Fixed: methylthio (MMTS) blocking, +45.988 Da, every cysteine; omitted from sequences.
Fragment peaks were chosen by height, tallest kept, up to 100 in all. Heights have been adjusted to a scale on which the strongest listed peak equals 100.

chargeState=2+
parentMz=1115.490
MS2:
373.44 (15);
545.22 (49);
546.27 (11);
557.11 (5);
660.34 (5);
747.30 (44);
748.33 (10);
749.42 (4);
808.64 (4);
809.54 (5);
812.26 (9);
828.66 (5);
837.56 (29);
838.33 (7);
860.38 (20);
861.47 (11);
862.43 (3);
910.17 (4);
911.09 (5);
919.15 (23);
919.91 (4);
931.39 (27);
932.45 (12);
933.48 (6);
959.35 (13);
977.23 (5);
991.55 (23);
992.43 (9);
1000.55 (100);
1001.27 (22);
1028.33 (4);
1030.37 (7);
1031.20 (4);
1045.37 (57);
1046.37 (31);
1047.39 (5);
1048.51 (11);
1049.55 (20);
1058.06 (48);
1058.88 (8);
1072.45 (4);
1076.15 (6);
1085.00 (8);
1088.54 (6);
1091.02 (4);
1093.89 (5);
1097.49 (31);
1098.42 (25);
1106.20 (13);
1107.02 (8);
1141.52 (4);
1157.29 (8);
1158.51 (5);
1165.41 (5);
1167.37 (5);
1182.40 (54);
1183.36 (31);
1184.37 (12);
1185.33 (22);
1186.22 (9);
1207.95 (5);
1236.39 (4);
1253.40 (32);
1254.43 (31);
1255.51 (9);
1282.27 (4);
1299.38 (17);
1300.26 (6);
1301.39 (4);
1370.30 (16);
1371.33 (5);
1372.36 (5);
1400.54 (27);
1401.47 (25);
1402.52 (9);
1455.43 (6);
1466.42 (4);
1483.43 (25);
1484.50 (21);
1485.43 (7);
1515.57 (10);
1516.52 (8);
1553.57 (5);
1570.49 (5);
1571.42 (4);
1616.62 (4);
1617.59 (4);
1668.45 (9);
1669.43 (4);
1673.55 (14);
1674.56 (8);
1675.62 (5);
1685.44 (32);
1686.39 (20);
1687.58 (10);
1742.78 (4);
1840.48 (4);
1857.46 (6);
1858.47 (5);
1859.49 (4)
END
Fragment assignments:
y5 545.22
y5 isotope 546.27
b4 557.11
y7 747.30
y7 isotope 748.33
b7-H2O 812.26
y16(2+) 837.56
y8 860.38
y8 isotope 861.47
y9 931.39
y9 isotope 932.45
b8 977.23
y18-H2O(2+) 991.55
y18(2+) 1000.55
b9-H2O 1030.37
y10 1045.37
y10 isotope 1046.37
y19(2+) 1058.06
parent-H2O(2+) 1106.20
a10 1157.29
y11-NH3 1165.41
b10-H2O 1167.37
y11 1182.40
y11 isotope 1183.36
b10 1185.33
b10 isotope 1186.22
y12-NH3 1236.39
y12 1253.40
y12 isotope 1254.43
b11-NH3 1282.27
b11 1299.38
b11 isotope 1300.26
b12 1370.30
b12 isotope 1371.33
y13 1400.54
y13 isotope 1401.47
a13 1455.43
b13-NH3 1466.42
b13 1483.43
b13 isotope 1484.50
y14 1515.57
y14 isotope 1516.52
b14-NH3 1553.57
b14 1570.49
b14 isotope 1571.42
y15 1616.62
y15 isotope 1617.59
b15-NH3 1668.45
b15-NH3 isotope 1669.43
y16 1673.55
y16 isotope 1674.56
b15 1685.44
b15 isotope 1686.39
b17-NH3 1840.48
b17 1857.46
b17 isotope 1858.47
Suggested sequence: DDYYGTDFAHNAISDGDVVR (secure)
PTMs: none
Molecular formula: C96H136N26O36
Bonds covered: 15 of 19
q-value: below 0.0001
From protein: Cuticular protein (BEMITA_LOCUS8670, A0A9P0CC74)
Neutral mass: 2228.965 Da
Stretches of unproven order: G16-D17, V18-R20

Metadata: Sample origin: Bemisia tabaci. Conditions of this sample: material: whole adult insects; medium: cotton seedlings. The protein sample was treated with trypsin for digestion. MS/MS acquired on LTQ Orbitrap Velos. Fragment m/z values are accurate only to about 0.5.